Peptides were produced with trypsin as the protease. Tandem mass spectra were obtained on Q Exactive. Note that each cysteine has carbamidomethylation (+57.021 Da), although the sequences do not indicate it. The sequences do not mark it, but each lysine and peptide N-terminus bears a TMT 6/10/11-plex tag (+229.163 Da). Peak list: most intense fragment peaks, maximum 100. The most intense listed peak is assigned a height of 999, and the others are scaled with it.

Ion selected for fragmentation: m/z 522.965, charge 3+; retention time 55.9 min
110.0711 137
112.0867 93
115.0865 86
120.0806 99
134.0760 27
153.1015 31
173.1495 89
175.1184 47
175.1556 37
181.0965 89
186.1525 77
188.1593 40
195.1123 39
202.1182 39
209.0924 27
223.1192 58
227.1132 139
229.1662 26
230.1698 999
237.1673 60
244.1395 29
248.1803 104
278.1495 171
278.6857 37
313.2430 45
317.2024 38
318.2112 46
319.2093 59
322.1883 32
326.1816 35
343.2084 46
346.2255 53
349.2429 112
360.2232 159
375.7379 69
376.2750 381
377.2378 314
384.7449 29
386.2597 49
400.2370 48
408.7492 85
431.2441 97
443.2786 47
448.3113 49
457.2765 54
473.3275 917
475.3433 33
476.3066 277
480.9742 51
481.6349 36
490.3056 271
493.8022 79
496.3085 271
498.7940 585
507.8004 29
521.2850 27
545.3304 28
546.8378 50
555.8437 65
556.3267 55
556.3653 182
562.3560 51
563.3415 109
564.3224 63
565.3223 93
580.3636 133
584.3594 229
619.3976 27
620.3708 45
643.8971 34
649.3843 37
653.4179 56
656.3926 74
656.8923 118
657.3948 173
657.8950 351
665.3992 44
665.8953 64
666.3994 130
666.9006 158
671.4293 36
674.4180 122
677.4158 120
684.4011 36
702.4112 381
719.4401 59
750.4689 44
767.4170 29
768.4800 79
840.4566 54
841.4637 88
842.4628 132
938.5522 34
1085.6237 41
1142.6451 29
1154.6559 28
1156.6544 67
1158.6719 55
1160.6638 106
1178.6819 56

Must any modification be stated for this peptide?
Yes. Modification entry: phosphorylation on T7.

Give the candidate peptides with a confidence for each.
  FVSRPPT[Phospho]PK 99%

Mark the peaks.
230.1698 = intact tag, 473.3275 = y2, 498.7940 = b7-H3PO4^2, 702.4112 = b4-NH3, 376.2750 = y1, 377.2378 = b1, 476.3066 = b2, 490.3056 = prec-H3PO4^3, 556.3653 = y3-H3PO4, 360.2232 = b4^2, 349.2429 = a1, 563.3415 = b3, 120.0806 = imm(F), 112.0867 = imm(R-NH3), 408.7492 = b5^2, 375.7379 = y5-H3PO4^2, 237.1673 = y2^2, 719.4401 = b4, 653.4179 = y4-H3PO4, 457.2765 = b6^2, 546.8378 = y8-H3PO4^2, 448.3113 = a2, 400.2370 = b5-NH3^2, 343.2084 = int. VSR, 750.4689 = y5-H3PO4, 195.1123 = int. PP, 278.6857 = y3-H3PO4^2, 244.1395 = int. SR, 545.3304 = b3-H2O

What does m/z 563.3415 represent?
That peak, m/z 563.3415, is b3: the first 3 residues (FVS), charge 1+.

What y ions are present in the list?
y1 and y2.